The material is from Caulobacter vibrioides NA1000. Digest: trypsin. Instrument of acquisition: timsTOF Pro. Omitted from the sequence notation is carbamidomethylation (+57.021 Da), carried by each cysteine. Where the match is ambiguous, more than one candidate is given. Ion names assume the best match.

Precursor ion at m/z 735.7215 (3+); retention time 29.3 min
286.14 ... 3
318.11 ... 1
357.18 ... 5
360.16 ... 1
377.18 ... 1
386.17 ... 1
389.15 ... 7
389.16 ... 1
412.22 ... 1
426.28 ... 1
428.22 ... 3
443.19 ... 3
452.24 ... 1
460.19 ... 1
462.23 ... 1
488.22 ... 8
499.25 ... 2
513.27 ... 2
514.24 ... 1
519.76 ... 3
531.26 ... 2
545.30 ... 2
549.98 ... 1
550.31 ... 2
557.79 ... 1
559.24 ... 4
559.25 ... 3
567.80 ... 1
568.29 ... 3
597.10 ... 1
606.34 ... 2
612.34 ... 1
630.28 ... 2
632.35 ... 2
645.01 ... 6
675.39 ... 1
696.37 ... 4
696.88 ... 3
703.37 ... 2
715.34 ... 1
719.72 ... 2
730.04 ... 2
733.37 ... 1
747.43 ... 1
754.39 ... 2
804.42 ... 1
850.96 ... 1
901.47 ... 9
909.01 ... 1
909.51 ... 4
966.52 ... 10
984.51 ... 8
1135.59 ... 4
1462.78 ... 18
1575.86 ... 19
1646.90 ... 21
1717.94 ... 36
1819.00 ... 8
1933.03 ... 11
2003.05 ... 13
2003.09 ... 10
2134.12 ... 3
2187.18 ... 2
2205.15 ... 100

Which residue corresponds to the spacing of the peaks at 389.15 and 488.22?
The difference is 99.07, which corresponds to valine (V), residue mass 99.07.

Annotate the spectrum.
ADV internal 286.14
ADVA internal 357.18
b4 389.15
b5 488.22
y10++ 519.76
b6 559.25
y11++ 568.29
y12++ 632.35
y13++ 696.37
y7 703.37
precursor-NH3+++ 730.04
y8 804.42
y17-NH3++ 850.96
y9 901.47
y18++ 909.01
y19++ 966.52
y11 1135.59
y14 1462.78
y15 1575.86
y16 1646.90
y17 1717.94
y20 2003.05
y21 2134.12
precursor 2205.15

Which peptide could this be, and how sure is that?
AMADVAAIAQKPHPTGSAEIAR (99%)